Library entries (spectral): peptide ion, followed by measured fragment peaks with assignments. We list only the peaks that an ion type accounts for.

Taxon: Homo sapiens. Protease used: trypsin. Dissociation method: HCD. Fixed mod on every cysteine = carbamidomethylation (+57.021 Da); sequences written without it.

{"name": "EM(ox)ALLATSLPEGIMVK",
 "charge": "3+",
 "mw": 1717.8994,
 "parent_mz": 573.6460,
 "mass_to_charge": [129.103, 130.087, 147.114, 155.083, 173.094, 173.130, 185.131, 199.110, 201.125, 219.082, 227.105, 246.184, 259.077, 277.088, 284.127, 298.216, 300.158, 302.156, 330.114, 332.166, 348.123, 377.225, 387.219, 397.213, 401.228, 433.217, 443.199, 445.253, 461.211, 528.255, 547.333, 556.286, 617.340, 627.325, 645.332, 676.377, 728.369, 746.389, 755.419, 773.430, 815.406, 833.418, 886.516, 973.546],
 "intensity": [5, 3, 11, 1, 1, 3, 1, 5, 2, 2, 7, 3, 7, 3, 8, 1, 1, 4, 13, 1, 3, 11, 42, 11, 1, 1, 13, 1, 8, 12, 15, 11, 3, 17, 12, 12, 7, 2, 4, 100, 8, 2, 5, 4],
 "ann": ["y1-H2O", "y1-NH3", "y1", "int(AT-H2O)", "int(AT)", "int(SL-CO)", "int(AL)", "int(PE-CO)", "int(SL)", "int(M(ox)A)", "int(PE)", "y2", "b2-H2O", "b2", "b3-CH4SO", "int(ALL)", "int(EGI)", "int(GIM)", "b3-H2O", "int(M(ox)AL)", "b3", "y3", "y7 2+", "b4-CH4SO", "int(GIMV)", "a4", "b4-H2O", "int(M(ox)ALL)", "b4", "int(PEGIM)", "y5", "b5-H2O", "a6", "b6-H2O", "b6", "y6", "b7-H2O", "b7", "y7-H2O", "y7", "b8-H2O", "b8", "y8", "y9"]}
Probability: 0.99

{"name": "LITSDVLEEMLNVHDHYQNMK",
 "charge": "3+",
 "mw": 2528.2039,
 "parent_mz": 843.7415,
 "mass_to_charge": [199.180, 215.139, 227.175, 237.134, 243.132, 278.152, 286.102, 302.135, 304.114, 328.224, 372.177, 392.194, 403.182, 503.222, 520.252, 530.277, 611.344, 683.322, 765.348, 820.373, 820.864, 829.872, 885.390, 885.888, 894.395, 935.407, 950.933, 1000.469, 1057.983, 1072.461, 1092.981, 1101.509, 1143.518, 1152.024, 1171.529, 1285.561, 1381.631, 1398.675, 1787.775],
 "intensity": [100, 9, 41, 4, 8, 3, 9, 4, 21, 4, 4, 13, 15, 5, 10, 4, 3, 14, 10, 22, 4, 13, 4, 9, 25, 11, 24, 18, 13, 29, 7, 16, 12, 54, 10, 18, 4, 8, 5],
 "ann": ["a2", "int(IT)", "b2", "int(VH)", "int(LE)", "y2", "int(TSD-H2O)", "int(SDV)", "int(TSD)", "b3", "int(LEE)", "y3", "int(TSDV)", "y4-NH3", "y4", "b5", "b6-H2O", "y5", "y12 2+", "y6", "y13-H2O 2+", "y13 2+", "y14-H2O 2+", "y14-NH3 2+", "y14 2+", "y7", "y15 2+", "y16 2+", "y17 2+", "y8", "y18-NH3 2+", "y18 2+", "y19-NH3 2+", "y19 2+", "y9", "y10", "y11-NH3", "y11", "y14"]}
Probability: 0.99